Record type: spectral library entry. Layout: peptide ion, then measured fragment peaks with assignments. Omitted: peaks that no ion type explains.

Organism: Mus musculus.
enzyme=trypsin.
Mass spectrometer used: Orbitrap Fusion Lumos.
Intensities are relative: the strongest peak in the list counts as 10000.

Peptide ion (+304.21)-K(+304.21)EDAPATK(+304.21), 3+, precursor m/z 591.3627
305.214   7034 [cleaved tag]
451.319   5188 [y(1)]
491.296   9751 [b(3)^2+]
526.814   2143 [b(4)^2+]
552.366   4518 [y(2)]
623.403   2690 [y(3)]
720.457   10000 [y(4)]
791.493   5274 [y(5)]
981.582   2776 [b(3)]
Match probability: 99%

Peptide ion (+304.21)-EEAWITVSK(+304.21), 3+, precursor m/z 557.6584
159.091   4084 [W immonium]
173.128   1541 [internal TV-CO]
187.144   320 [internal IT-CO]
197.128   578 [internal IT-H2O]
201.123   354 [internal TV]
215.139   363 [internal IT]
305.214   1199 [cleaved tag]
406.262   224 [a(1)]
434.257   1033 [b(1)]
451.320   4592 [y(1)]
520.341   211 [y(2)-H2O]
535.306   428 [a(2)]
538.352   8247 [y(2)]
563.299   2869 [b(2)]
606.342   1012 [a(3)]
616.324   266 [b(3)-H2O]
634.336   10000 [b(3)]
637.420   1633 [y(3)]
738.468   2335 [y(4)]
792.420   2559 [a(4)]
820.415   7183 [b(4)]
933.499   649 [b(5)]
1016.536   1443 [b(6)-H2O]
Match probability: 99%

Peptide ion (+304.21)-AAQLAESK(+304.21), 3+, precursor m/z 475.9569
305.214   3107 [cleaved tag]
348.256   663 [a(1)]
376.251   4410 [b(1)]
447.288   5363 [b(2)]
451.319   10000 [y(1)]
538.351   2811 [y(2)]
547.352   1241 [a(3)]
575.346   9530 [b(3)]
649.382   678 [y(3)-H2O]
667.393   1570 [y(3)]
688.430   1253 [b(4)]
738.429   530 [y(4)]
Match probability: 99%

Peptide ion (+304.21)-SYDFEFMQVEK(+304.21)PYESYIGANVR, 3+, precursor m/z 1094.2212
120.080   3649 [F immonium]
136.075   2184 [Y immonium]
158.092   899 [y(1)-NH3]
175.119   3992 [y(1)]
305.214   2688 [cleaved tag]
371.204   606 [y(3)-NH3]
390.165   822 [internal PYE]
392.246   1197 [b(1)]
407.174   629 [internal FMQ]
516.289   1944 [y(5)]
670.336   4434 [b(3)]
792.431   671 [y(7)]
817.405   1391 [b(4)]
879.466   3329 [y(8)]
946.447   5233 [b(5)]
1008.508   1019 [y(9)]
1224.555   1187 [b(7)]
1250.610   646 [y(11)-H2O]
1268.624   10000 [y(11)]
1352.604   729 [b(8)]
1700.926   644 [y(12)]
Match probability: 99%

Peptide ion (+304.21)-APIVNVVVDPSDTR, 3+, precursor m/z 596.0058
158.092   624 [y(1)-NH3]
175.119   2299 [y(1)]
186.124   729 [internal VN-CO]
214.118   1339 [internal VN]
276.166   5264 [y(2)]
305.214   1050 [cleaved tag]
348.257   405 [a(1)]
376.251   4487 [b(1)]
473.304   585 [b(2)]
557.267   433 [y(5)-H2O]
558.252   476 [y(5)-NH3]
558.393   1237 [a(3)]
575.278   10000 [y(5)]
586.388   8169 [b(3)]
685.456   3335 [b(4)]
690.305   838 [y(6)]
789.373   1713 [y(7)]
799.499   3872 [b(5)]
888.440   1808 [y(8)]
987.508   360 [y(9)]
1101.551   319 [y(10)]
Match probability: 99%

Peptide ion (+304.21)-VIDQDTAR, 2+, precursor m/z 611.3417
112.087   531 [R-NH3 immonium]
145.097   468 [internal TA-CO]
157.108   282 [y(1)-H2O]
158.092   1850 [y(1)-NH3]
173.092   660 [internal TA]
175.119   6960 [y(1)]
229.118   386 [internal ID]
229.129   1215 [y(2)-NH3]
244.092   1131 [internal DQ]
246.156   1378 [y(2)]
305.214   1500 [cleaved tag]
329.193   493 [y(3)-H2O]
330.177   671 [y(3)-NH3]
347.203   10000 [y(3)]
359.119   794 [internal DQD]
376.288   1626 [a(1)]
404.282   4207 [b(1)]
445.204   812 [y(4)-NH3]
460.166   332 [internal DQDT]
462.231   504 [y(4)]
472.203   474 [internal IDQD]
517.366   1801 [b(2)]
572.278   1148 [y(5)-H2O]
573.261   1180 [y(5)-NH3]
590.289   8796 [y(5)]
632.393   2582 [b(3)]
688.289   557 [y(6)-NH3]
705.315   604 [y(6)]
818.399   1253 [y(7)]
875.478   1492 [b(5)]
Match probability: 99%